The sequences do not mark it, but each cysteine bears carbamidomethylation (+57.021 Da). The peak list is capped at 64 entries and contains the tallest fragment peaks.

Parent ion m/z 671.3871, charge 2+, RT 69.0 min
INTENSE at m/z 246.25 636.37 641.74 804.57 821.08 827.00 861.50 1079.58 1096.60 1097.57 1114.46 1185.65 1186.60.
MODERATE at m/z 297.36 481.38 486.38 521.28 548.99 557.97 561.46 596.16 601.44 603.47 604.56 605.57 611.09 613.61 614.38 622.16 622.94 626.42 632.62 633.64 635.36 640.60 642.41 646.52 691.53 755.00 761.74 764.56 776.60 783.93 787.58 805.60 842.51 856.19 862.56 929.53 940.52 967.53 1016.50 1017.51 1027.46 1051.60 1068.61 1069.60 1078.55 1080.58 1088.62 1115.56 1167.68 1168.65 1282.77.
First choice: RPAGVPLIYEAR, 99%
PTMs: none
Formula: C61H100N18O16
Precursor mass error: +2.4 ppm
Intensity explained: 48%
From protein: Phosphoenolpyruvate carboxykinase [GTP] (Pepck1, P20007)
Residues: 463-474
Taxon: Drosophila melanogaster
Stretches of unproven order: A3-V5
Labelled peaks:
| m/z | ion |
|---|---|
| 246.25 | y2 |
| 764.56 | y6 |
| 861.50 | y7 |
| 1088.62 | y10 |
| 1185.65 | y11 |
| 481.38 | b5 |
| 691.53 | b7 |
| 804.57 | b8 |
| 967.53 | b9 |
| 1096.60 | b10 |
| 548.99 | b10++ |
| 1167.68 | b11 |
| 521.28 | y4-NH3 |
| 1168.65 | y11-NH3 |
| 787.58 | b8-NH3 |
| 1078.55 | b10-H2O |
| 1079.58 | b10-NH3 |
| 1068.61 | a10 |
| 805.60 | b8 isotope |
| 862.56 | y7 isotope |
| 1080.58 | b10-NH3 isotope |
| 1097.57 | b10 isotope |
| 1186.60 | y11 isotope |

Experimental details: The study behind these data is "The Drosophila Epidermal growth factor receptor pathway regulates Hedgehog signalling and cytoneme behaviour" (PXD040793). Sample organism: Drosophila melanogaster. The sample: material: whole larvae; genotype: act-Gal4, Gal80ts > UAS-Ihog-RFP; treatment: RFP-Trap pull-down of Ihog-RFP; time: 18 h transgene expression; extract: RFP-Trap immunoprecipitate. enzyme=trypsin. The mass spectrometer used was LTQ Orbitrap Velos, with CID as the fragmentation method. Low-resolution MS/MS; allow 0.5 m/z on fragment masses.